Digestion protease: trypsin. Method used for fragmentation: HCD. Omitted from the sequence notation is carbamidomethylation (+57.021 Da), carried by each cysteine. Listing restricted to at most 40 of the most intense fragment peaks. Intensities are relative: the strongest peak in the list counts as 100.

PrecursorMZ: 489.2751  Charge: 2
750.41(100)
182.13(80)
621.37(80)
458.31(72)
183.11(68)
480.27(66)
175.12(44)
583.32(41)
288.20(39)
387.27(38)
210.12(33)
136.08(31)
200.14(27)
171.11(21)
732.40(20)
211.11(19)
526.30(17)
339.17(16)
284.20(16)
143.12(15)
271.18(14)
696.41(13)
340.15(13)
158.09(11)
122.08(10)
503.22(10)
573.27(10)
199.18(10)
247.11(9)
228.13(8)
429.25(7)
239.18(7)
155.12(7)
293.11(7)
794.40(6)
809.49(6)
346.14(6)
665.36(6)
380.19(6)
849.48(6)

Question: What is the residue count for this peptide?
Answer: Number of residues: 8.

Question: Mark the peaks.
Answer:
y1+ +R	175.12
y2+ +L	288.20
y3+ +V	387.27
y4+ +A	458.31
y5+ +Y	621.37
y6+ +E	750.41
y7+ +V	849.48
b2+ +QV	228.13
y1-NH3+	158.09
y2-NH3+	271.18
y6-H2O+	732.40
b2-H2O+	210.12
b2-NH3+	211.11
b3-H2O+	339.17
b3-NH3+	340.15
b4-NH3+	503.22
b5-H2O+	573.27
a2+	200.14
prec-H2O++	480.27
int. AV-CO	143.12
int. AV	171.11
int. AVL	284.20
int. EY	293.11
Imm-Y	136.08

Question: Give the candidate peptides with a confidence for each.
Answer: QVEYAVLR, probability 0.99